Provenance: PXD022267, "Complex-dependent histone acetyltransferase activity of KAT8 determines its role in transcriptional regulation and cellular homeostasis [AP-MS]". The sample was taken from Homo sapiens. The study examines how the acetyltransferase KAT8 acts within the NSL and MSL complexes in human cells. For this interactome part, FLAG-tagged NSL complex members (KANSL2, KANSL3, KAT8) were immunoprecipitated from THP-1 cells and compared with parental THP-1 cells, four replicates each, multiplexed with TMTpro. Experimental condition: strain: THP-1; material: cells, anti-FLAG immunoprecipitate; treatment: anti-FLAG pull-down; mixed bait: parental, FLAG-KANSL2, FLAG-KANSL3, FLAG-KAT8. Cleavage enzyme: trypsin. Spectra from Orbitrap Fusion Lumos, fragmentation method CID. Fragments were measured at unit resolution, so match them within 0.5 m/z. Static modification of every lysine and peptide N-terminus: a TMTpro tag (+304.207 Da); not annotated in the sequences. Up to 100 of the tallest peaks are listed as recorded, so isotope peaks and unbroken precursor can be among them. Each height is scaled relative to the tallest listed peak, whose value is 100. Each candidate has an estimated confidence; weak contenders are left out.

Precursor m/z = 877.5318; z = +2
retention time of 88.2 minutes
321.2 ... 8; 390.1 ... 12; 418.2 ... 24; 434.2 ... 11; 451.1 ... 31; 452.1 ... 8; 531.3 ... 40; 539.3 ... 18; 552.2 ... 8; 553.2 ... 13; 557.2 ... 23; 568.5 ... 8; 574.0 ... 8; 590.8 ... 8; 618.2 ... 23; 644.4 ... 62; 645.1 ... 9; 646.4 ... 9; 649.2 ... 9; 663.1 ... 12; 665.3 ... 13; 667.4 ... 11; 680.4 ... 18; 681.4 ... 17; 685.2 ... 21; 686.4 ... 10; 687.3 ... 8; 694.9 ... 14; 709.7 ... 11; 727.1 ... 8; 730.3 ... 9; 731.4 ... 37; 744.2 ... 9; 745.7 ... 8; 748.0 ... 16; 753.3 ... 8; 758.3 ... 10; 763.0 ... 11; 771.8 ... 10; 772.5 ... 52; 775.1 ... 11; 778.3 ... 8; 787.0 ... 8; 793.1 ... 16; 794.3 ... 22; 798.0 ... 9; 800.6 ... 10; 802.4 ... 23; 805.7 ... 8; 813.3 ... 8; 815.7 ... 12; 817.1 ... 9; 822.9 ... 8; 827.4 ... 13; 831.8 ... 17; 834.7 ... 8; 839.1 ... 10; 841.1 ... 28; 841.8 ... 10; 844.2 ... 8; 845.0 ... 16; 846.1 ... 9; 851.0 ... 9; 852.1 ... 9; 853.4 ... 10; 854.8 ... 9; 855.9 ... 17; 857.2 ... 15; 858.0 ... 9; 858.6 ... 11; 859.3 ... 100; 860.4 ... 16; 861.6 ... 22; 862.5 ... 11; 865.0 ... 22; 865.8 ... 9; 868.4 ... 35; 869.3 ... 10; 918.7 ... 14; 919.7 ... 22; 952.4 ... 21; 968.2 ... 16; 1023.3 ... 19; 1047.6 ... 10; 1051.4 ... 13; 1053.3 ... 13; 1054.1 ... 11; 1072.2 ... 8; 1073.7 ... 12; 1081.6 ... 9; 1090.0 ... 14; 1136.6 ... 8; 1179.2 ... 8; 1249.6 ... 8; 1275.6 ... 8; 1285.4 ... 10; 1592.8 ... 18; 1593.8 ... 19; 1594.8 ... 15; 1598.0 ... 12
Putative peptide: EALIAASETLK
Probability correct: 0.99
Mods: only the fixed ones
Molecular formula: C66[13C]14H138N14[15N]4O24
Matched intensity: 17%
From protein: Structural maintenance of chromosomes protein 4 (SMC4, Q9NTJ3)
Protein positions: 525-535
Order not shown by the fragments: E1-A2, A6-S7, T9-L10
Ion assignments:
* 451.1 = y1 +K
* 665.3 = y3 +TL
* 794.3 = y4 +E
* 952.4 = y6 +AS
* 1023.3 = y7 +A
* 1136.6 = y8 +I
* 1249.6 = y9 +L
* 618.2 = b3 +EAL
* 731.4 = b4 +I
* 802.4 = b5 +A
* 434.2 = b1 or y1-NH3
* 868.4 = precursor-H2O^2
* 452.1 = y1 13C